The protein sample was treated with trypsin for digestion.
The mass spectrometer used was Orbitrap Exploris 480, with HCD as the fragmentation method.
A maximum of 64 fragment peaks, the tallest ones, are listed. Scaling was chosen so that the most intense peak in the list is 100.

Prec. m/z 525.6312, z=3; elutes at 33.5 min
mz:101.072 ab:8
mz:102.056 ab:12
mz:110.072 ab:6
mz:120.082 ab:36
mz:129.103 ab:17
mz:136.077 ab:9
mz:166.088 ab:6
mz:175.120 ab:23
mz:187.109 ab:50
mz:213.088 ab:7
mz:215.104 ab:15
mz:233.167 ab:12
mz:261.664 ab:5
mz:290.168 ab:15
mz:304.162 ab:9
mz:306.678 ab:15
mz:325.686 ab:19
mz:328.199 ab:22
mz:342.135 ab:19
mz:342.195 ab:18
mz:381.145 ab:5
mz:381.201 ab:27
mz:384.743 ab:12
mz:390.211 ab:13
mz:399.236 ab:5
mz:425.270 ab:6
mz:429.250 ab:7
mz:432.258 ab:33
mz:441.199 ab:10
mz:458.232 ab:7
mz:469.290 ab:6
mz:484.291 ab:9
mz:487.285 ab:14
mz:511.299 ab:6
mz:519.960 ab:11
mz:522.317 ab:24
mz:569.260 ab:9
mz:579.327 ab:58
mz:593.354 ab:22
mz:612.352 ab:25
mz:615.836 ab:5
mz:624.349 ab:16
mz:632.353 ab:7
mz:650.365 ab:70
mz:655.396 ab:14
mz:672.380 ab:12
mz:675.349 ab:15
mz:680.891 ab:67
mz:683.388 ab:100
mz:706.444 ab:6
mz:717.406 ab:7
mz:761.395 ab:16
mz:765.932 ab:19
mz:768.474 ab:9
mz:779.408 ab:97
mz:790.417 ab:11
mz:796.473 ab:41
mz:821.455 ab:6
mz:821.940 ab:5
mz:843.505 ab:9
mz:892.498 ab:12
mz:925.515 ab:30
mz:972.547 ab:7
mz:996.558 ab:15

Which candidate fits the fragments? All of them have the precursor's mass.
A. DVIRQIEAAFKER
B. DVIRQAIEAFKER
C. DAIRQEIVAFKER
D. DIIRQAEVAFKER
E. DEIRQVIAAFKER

Option B, DVIRQAIEAFKER.

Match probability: 99%
Peak labels: 683.388 b6, 779.408 y6, 650.365 y5, 680.891 y11++, 579.327 y4, 187.109 a2, 796.473 b7, 120.082 immonium F, 432.258 y3, 925.515 b8, 381.201 y6-H2O++, 612.352 b5, 175.120 y1, 325.686 y5++, 342.195 b6++, 624.349 y10++, 761.395 y6-H2O, 215.104 b2, 996.558 b9, 306.678 b5++, 290.168 y4++, 487.285 y12+++, 655.396 a6, 390.211 y6++, 102.056 immonium E, 892.498 y7, 672.380 y11-NH3++, 519.960 parent-NH3+++, 768.474 a7, 304.162 y2, 484.291 b4, 101.072 immonium Q, 632.353 y5-H2O, 469.290 internal IRQA, 615.836 y10-NH3++